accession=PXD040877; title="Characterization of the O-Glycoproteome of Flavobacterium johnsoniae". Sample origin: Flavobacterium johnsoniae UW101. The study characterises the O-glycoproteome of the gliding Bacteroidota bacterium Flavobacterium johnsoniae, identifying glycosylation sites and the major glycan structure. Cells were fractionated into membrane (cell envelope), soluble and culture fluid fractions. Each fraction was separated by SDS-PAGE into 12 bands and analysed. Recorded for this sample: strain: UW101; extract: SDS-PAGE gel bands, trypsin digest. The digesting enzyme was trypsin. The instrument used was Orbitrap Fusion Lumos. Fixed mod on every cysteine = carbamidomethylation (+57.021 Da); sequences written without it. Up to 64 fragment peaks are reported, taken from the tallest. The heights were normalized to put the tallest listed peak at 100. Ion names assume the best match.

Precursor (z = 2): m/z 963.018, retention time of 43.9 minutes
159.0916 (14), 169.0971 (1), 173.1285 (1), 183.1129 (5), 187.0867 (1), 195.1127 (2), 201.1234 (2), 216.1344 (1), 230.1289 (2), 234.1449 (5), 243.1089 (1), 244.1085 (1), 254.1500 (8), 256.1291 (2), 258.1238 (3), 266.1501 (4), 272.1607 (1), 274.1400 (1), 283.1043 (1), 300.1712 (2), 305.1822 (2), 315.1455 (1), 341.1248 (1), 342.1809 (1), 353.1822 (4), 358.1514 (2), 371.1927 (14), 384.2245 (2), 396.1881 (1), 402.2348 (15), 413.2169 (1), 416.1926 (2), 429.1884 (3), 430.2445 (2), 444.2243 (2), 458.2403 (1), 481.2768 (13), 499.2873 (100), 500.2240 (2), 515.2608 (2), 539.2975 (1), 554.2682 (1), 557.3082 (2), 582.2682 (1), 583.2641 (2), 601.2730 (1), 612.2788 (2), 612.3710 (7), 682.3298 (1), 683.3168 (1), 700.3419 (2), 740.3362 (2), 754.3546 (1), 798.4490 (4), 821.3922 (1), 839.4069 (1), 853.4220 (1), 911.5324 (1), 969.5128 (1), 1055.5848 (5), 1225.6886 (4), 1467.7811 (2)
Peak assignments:
ion	m/z
immonium W	159.0916
internal PA	169.0971
a2+	173.1285
b2-H2O+	183.1129
internal PP	195.1127
b2+	201.1234
y2-H2O+	216.1344
internal AW-CO	230.1289
y2+	234.1449
internal GNA	243.1089
internal WG	244.1085
b3-H2O+	254.1500
internal PAS	256.1291
internal AW	258.1238
internal PPA	266.1501
b3+	272.1607
internal IW	300.1712
y3+	305.1822
internal AWG	315.1455
internal PPAS	353.1822
internal WGN	358.1514
y4-H2O+	384.2245
y4+	402.2348
internal TAWG	416.1926
internal AWGN	429.1884
a4+	430.2445
internal GSIW	444.2243
b4+	458.2403
y5-H2O+	481.2768
y5+	499.2873
b5+	515.2608
b6-NH3+	612.2788
y6+	612.3710
b7-H2O+	682.3298
b7-NH3+	683.3168
b7+	700.3419
b8-NH3+	740.3362
y7+	798.4490
b9-NH3+	853.4220
y8+	911.5324
y10+	1055.5848
y12+	1225.6886
Proposed peptides:
1) VTAWGNAGIGSIWLPPASK	99%
Molecular formula: C90H137N23O24
Calculated monoisotopic mass: 1924.0207 Da
Intensity explained: 86%
Bond coverage: 13 of 18
Taxon: Flavobacterium johnsoniae
Precursor neutral mass: 1924.021 Da
Order not shown by the fragments: V1-T2, N6-A7, G8-I9, G10-S11, S18-K19